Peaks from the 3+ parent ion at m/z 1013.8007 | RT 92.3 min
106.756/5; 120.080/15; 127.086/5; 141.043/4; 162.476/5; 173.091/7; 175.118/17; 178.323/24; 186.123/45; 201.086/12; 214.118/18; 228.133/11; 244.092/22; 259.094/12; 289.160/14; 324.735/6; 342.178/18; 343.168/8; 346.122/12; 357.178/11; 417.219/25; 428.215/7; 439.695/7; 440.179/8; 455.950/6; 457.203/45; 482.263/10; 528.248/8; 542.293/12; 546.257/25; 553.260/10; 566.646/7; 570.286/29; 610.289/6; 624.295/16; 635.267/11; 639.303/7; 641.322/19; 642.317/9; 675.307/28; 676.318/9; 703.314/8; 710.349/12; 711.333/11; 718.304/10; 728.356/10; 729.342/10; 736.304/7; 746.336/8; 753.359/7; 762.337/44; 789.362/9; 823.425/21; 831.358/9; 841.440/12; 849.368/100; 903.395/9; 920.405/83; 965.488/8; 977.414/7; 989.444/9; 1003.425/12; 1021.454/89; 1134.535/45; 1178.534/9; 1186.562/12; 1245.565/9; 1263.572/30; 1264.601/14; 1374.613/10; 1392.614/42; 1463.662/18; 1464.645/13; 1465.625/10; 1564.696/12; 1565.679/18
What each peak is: 120.080 is immonium F, 173.091 is int(AT), 175.118 is y1+, 186.123 is a2+, 201.086 is int(AE), 214.118 is b2+, 228.133 is int(VQ), 244.092 is int(QD), 259.094 is int(EE), 289.160 is y2+, 342.178 is b3+, 346.122 is int(SEE), 357.178 is int(QDI), 417.219 is y3+, 428.215 is int(QDIA), 440.179 is b4-NH3+, 457.203 is b4+, 528.248 is y4-H2O+, 542.293 is a5+, 546.257 is y4+, 553.260 is b5-NH3+, 570.286 is b5+, 624.295 is b6-NH3+, 641.322 is b6+, 675.307 is y5+, 710.349 is b7-H2O+, 711.333 is b7-NH3+, 728.356 is b7+, 762.337 is y6+, 823.425 is b8-H2O+, 831.358 is y7-H2O+, 841.440 is b8+, 849.368 is y7+, 920.405 is y8+, 1003.425 is y9-H2O+, 1021.454 is y9+, 1134.535 is y10+, 1186.562 is b11+, 1245.565 is y11-H2O+, 1263.572 is y11+, 1374.613 is y12-H2O+, 1392.614 is y12+, 1463.662 is y13+, 1564.696 is y14+
Proposed peptides:
1. NVQDIASISEEFAATAEELTASSEEQNR - 99%
Mods: none
Precursor mass error: -4.9 ppm
Share of listed intensity explained: 78%
Backbone bonds with an ion: 22 of 27
Precursor neutral mass: 3038.380 Da
Stretches of unproven order: N1-V2, S9-E11, F12-A14

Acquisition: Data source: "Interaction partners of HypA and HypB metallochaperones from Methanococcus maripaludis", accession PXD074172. The sample analysed here came from Methanococcus maripaludis. Protease for the digest: trypsin. Acquisition instrument: Orbitrap Fusion Lumos.